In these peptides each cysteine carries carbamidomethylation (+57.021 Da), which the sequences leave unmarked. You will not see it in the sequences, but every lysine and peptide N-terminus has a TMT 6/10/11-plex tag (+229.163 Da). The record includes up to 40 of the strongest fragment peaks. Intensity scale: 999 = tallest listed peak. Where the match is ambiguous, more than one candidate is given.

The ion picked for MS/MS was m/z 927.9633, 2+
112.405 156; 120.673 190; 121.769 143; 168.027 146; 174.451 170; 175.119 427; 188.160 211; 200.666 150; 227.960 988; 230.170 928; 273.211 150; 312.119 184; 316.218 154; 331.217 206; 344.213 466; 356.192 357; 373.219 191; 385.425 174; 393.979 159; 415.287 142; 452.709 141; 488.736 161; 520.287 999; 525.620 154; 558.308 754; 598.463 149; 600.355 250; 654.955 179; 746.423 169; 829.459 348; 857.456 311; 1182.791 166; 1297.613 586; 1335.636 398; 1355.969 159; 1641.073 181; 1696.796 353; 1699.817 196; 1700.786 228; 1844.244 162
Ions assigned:
y1	175.119
intact tag	230.170
a1	316.218
b1	344.213
y3-NH3	356.192
y3	373.219
a2	415.287
y4	520.287
b3	558.308
b6	829.459
y11	1297.613
b10	1335.636
Top hit: NVDGTLYNNDFPTR
Chance of being right: 0.90
Modifications: only the fixed ones; Formula: C78[13C]4H124N21[15N]O27; Explained intensity: 49%; Bonds covered: 6 of 13; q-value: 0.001; From protein: Signal recognition particle 19 kDa protein (Srp19, P49963); Taxon: Drosophila melanogaster; Observed mass: 1853.912 Da; Stretches of unproven order: V2-D3, G4-L6, Y7-D10, P12-T13

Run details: The sample was taken from Drosophila melanogaster. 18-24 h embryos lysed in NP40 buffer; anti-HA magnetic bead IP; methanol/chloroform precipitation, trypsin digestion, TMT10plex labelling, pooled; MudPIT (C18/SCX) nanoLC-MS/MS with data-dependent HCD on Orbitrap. The proteins had been digested by trypsin. The peptide ions were fragmented by HCD; the mass spectrometer was Orbitrap Fusion.